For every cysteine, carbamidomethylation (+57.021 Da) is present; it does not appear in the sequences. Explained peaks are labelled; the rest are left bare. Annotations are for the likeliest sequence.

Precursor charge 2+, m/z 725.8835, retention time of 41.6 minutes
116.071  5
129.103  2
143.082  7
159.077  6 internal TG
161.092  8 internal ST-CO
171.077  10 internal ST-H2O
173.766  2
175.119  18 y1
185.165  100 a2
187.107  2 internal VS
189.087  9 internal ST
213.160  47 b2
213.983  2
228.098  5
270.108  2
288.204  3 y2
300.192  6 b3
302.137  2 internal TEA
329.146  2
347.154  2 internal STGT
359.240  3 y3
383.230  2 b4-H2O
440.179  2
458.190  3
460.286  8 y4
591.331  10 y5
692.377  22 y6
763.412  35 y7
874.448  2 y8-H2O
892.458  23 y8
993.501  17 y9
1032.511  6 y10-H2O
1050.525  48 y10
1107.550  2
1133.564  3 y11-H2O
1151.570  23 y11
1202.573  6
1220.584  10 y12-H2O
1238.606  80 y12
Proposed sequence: LVSTGTEATMTAIR
Assignment confidence: very high, 99%
Mods: none | Bonds covered: 12 of 13 | Observed mass: 1449.752 Da

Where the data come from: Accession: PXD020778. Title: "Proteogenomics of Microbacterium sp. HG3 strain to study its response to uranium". The material is from Microbacterium sp. Conditions of this sample: strain: HG3. The proteins had been digested by trypsin. What were the spectra measured on? Q Exactive HF.